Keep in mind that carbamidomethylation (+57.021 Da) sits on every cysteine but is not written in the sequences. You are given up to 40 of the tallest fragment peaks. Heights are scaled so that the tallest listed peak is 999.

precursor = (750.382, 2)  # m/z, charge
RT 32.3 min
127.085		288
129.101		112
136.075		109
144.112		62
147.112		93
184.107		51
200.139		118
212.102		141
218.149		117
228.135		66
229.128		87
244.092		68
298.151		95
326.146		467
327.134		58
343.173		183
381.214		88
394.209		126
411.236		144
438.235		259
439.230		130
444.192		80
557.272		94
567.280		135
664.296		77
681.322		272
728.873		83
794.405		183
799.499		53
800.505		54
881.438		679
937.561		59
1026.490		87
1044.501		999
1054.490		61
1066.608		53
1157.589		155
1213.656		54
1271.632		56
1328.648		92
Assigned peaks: y9 1044.501, y8 881.438, b3-17 326.146, y6 681.322, y4 438.235, y7 794.405, b3 343.173, y10 1157.589, b2-17 212.102, y5 567.280, b4-17 439.230, y2-18 200.139, y2 218.149, y1-18 129.101, immonium Y 136.075, y1 147.112, y12 1328.648, y3 381.214, y9-18 1026.490, b2 229.128, y6-17 664.296, NE internal 244.092, NI internal 228.135, a1 144.112, y11 1271.632
Candidate: K(+43.01)GNIYSLNEGYAK, very likely
Explained intensity: 78%
Residues the ladder does not order: none

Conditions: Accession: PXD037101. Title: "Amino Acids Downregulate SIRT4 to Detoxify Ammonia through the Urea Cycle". The sample under study is from Mus musculus. Conditions of this sample: material: liver; extract: carbamyl-lysine peptide immunoenrichment. For digestion, trypsin was used. The instrument was Orbitrap Fusion Lumos, and the fragmentation method was HCD.